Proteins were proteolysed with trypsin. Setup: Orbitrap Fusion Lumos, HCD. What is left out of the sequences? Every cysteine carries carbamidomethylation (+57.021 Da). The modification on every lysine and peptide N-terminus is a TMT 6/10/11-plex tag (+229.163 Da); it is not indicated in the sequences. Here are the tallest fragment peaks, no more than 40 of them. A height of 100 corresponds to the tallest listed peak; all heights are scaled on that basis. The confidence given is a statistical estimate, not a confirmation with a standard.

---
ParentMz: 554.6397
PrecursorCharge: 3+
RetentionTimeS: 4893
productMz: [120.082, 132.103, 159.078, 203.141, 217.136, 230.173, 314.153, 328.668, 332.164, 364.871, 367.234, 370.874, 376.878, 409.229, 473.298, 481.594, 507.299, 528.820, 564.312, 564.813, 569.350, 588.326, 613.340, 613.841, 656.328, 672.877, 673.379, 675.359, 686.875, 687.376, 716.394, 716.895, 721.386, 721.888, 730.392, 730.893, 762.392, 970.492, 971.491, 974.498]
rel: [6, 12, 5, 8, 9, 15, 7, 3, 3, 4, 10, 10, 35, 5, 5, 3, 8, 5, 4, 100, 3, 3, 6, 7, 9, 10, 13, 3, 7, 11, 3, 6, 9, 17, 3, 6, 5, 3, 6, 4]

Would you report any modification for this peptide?
No.

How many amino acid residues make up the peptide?
Number of residues: 11.

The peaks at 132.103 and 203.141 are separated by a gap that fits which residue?
The gap amounts to 71.038; the matching residue is alanine (A) at residue mass 71.037.

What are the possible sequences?
HSSDKDPFSAL - 99%

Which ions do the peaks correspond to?
immonium F = 120.082; y1 = 132.103; int SA = 159.078; y2 = 203.141; whole tag = 230.173; int PFS-H2O = 314.153; b4++ = 328.668; int PFS = 332.164; b1 = 367.234; int DK = 473.298; b5++ = 507.299; b6++ = 564.813; int DKD = 588.326; b7++ = 613.340; b7++ iso1 = 613.841; b4 = 656.328; int SDKD = 675.359; b8++ = 686.875; b8++ iso1 = 687.376; b9-H2O++ = 721.386; b9++ = 730.392

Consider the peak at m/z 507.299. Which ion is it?
That's b5++ at m/z 507.299, in other words the first 5 residues (HSSDK), charge 2+.

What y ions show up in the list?
y1 and y2.

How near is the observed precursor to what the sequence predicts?
From the calculated m/z, 554.6348, an error of +8.8 ppm follows.

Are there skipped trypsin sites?
It contains 1, located after K5.